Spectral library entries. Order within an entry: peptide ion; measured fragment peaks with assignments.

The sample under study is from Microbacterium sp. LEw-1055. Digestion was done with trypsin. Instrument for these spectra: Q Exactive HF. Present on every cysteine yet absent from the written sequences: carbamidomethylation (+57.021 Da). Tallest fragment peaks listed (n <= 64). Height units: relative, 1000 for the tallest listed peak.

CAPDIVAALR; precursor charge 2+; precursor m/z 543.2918
1) 86.0973 (568) imm. L/I
2) 113.0711 (106)
3) 120.0807 (479)
4) 136.0757 (155)
5) 141.0660 (326)
6) 159.0592 (110)
7) 175.1192 (174) y(1)
8) 187.0551 (103)
9) 204.0802 (1000) a(2)
10) 212.8925 (174)
11) 213.0870 (445) internal PD
12) 232.0740 (306) b(2)
13) 430.2765 (106) y(4)
14) 529.3444 (179) y(5)
15) 595.0936 (105)
16) 642.4264 (118) y(6)
17) 757.4592 (108) y(7)
18) 854.5110 (417) y(8)
Confidence in the match: 99%

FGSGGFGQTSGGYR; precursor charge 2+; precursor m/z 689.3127
1) 103.0548 (31)
2) 120.0809 (1000) imm. F
3) 129.1017 (19)
4) 136.0750 (22) imm. Y
5) 145.0612 (34) internal GS
6) 175.1193 (75) y(1)
7) 177.1021 (167) a(2)
8) 202.0827 (40) internal GSG
9) 205.0971 (197) b(2)
10) 247.1087 (22)
11) 286.1156 (34)
12) 302.6577 (32)
13) 303.1432 (29)
14) 321.1577 (36) y(2)-NH3
15) 360.1660 (24)
16) 378.1763 (32) y(3)-NH3
17) 388.1598 (24) b(5)-H2O
18) 452.2245 (32) y(4)
19) 525.2377 (23)
20) 539.2559 (103) y(5)
21) 640.3050 (175) y(6)
22) 768.3616 (74) y(7)
23) 808.3549 (38) y(8)-NH3
24) 825.3857 (371) y(8)
25) 972.4526 (95) y(9)
26) 1029.4746 (93) y(10)
27) 1086.4968 (68) y(11)
28) 1173.5333 (25) y(12)
29) 1230.5455 (29) y(13)
Confidence in the match: 99%

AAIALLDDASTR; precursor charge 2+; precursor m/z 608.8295
1) 84.0449 (65)
2) 84.0815 (209)
3) 86.0968 (1000) imm. L/I
4) 110.0713 (65)
5) 115.0868 (56) a(2)
6) 117.1027 (52)
7) 120.0807 (87)
8) 129.1022 (158)
9) 136.0758 (83)
10) 143.0815 (62) b(2)
11) 157.1336 (66) internal AI-CO
12) 175.1188 (180) y(1)
13) 185.1279 (183) internal AI
14) 211.1426 (69)
15) 228.1342 (76)
16) 256.1653 (344) b(3)
17) 299.1729 (57)
18) 299.2097 (50) a(4)
19) 327.2027 (156) b(4)
20) 434.2332 (189) y(4)
21) 549.2645 (176) y(5)
22) 664.2922 (54) y(6)
23) 701.6989 (50)
24) 777.3748 (183) y(7)
25) 890.4582 (167) y(8)
26) 961.4932 (98) y(9)
Confidence in the match: 99%

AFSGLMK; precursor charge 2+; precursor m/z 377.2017
1) 57.0705 (56)
2) 70.0657 (63)
3) 84.0814 (41) imm. K-NH3
4) 86.0971 (406) imm. L/I
5) 91.5032 (41)
6) 104.0528 (57) imm. M
7) 120.0809 (1000) imm. F
8) 129.1024 (156) y(1)-H2O
9) 147.1127 (53) y(1)
10) 149.0239 (263)
11) 158.5560 (43)
12) 191.1178 (275) a(2)
13) 211.2070 (54)
14) 258.1444 (81) internal SGL
15) 278.1518 (79) y(2)
16) 358.8892 (52)
17) 535.2905 (47) y(5)
Confidence in the match: 99%